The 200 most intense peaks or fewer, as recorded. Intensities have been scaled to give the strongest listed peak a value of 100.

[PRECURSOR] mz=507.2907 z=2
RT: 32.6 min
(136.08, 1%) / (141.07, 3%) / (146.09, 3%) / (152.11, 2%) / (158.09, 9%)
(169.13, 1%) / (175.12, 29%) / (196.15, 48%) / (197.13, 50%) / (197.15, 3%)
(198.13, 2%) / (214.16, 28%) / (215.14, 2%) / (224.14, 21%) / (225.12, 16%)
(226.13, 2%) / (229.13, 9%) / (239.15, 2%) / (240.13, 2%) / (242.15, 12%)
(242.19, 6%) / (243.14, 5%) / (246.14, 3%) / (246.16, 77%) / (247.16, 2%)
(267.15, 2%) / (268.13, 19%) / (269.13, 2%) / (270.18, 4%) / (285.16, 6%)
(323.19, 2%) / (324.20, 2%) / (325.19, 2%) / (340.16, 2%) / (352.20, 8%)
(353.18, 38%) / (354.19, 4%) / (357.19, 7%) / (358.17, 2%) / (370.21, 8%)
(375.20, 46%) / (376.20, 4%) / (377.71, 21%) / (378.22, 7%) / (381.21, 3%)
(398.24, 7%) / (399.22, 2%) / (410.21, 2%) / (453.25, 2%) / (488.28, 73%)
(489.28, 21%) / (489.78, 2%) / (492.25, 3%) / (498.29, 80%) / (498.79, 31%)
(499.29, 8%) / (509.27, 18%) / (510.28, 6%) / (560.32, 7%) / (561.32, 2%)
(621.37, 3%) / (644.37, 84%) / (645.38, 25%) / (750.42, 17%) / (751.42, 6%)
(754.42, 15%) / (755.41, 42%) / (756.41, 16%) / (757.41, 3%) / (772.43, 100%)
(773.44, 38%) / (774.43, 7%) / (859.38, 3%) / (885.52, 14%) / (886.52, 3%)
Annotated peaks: 772.43 is y6, 644.37 is y5, 498.29 is p-18(2+), 246.16 is y2, 488.28 is y4, 375.20 is y3, 755.41 is y6-17, 773.44 is y6 M+1, 353.18 is b3-17, 498.79 is p-18(2+) M+1, 175.12 is y1, 214.16 is a2, 645.38 is y5 M+1, 224.14 is b2-18, 489.28 is y4 M+1, 377.71 is y6-18(2+), 509.27 is b4-17, 750.42 is b6-18, 756.41 is y6-17 M+1, 225.12 is b2-17, 754.42 is y6-18, 885.52 is y7, 242.15 is b2, 229.13 is y2-17, 158.09 is y1-17, 352.20 is b3-18, 499.29 is p-18(2+) M+2, 370.21 is b3, 378.22 is y6-18(2+) M+1, 774.43 is y6 M+2, 398.24 is int(IQK(+27.99)), 357.19 is y3-18, 510.28 is b4-17 M+1, 751.42 is b6-18 M+1, 242.19 is int(K(+27.99)L-28), 285.16 is int(QK(+27.99)), 243.14 is int(LE), 376.20 is y3 M+1, 354.19 is b3-17 M+1, 270.18 is int(K(+27.99)L), 621.37 is b5-18, 381.21 is int(K(+27.99)LE-18), 886.52 is y7 M+1, 757.41 is y6-17 M+2, 247.16 is y2 M+1, 358.17 is y3-17, 215.14 is int(LE-28), 399.22 is int(K(+27.99)LE), 226.13 is b2-17 M+1
Sequences that fit: {"QIQK(+27.99)LEAR": 0.45, "QLQK(+27.99)LEAR": 0.45}
I/L variants: identical fragment masses.
Observed mass: 1012.567 Da

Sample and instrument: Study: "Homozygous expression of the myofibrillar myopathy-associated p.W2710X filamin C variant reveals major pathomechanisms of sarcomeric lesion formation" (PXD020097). Sample species: Mus musculus. Recorded for this sample: material: soleus muscle fiber sarcoplasm, laser-microdissected; extract: tryptic digest. The peptides come from proteins digested with trypsin. These spectra were measured on Q Exactive.